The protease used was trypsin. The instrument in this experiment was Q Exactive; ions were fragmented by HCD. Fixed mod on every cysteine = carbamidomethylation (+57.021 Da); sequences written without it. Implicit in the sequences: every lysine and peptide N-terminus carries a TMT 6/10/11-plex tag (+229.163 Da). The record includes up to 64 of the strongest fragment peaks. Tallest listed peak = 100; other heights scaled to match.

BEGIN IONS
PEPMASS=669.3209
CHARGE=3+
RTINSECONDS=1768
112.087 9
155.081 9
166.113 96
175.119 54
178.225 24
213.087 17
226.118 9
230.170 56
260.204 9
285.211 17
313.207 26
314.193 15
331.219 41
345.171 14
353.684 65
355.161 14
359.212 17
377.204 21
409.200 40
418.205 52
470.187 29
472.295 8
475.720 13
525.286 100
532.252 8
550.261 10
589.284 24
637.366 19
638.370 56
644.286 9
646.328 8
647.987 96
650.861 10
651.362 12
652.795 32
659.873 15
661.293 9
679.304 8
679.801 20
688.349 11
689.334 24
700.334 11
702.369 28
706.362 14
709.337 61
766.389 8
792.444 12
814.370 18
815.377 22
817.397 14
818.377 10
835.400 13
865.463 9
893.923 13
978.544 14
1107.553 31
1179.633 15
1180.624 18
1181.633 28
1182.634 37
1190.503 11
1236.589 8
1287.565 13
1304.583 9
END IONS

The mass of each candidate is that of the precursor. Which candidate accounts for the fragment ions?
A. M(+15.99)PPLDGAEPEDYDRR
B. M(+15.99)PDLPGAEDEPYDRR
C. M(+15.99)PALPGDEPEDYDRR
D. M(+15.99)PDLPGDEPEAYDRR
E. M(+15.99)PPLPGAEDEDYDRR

B fits best.

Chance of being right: 0.99
Fragment matches: R-NH3 immonium 112.087, int(PG) 155.081, y2^2 166.113, y1 175.119, int(PD) 213.087, int(PGA) 226.118, tag ion 230.170, y2-H2O 313.207, y2-NH3 314.193, y2 331.219, y5-NH3^2 345.171, y5^2 353.684, int(PGAE) 355.161, b1 377.204, y6-H2O^2 409.200, y6^2 418.205, int(PGAED) 470.187, y7^2 475.720, b3-CH4SO 525.286, int(PYDR) 532.252, b3 589.284, b4-CH4SO 638.370, y11-NH3^2 644.286, p-CH4SO^3 647.987, y11^2 652.795, y5-H2O 688.349, y5-NH3 689.334, y12-H2O^2 700.334, b4 702.369, y5 706.362, y12^2 709.337, b6-CH4SO 792.444, y14^2 815.377, y6-H2O 817.397, y6-NH3 818.377, y6 835.400, b9-CH4SO 1107.553, y10-NH3 1190.503, b10-CH4SO 1236.589, y11-NH3 1287.565, y11 1304.583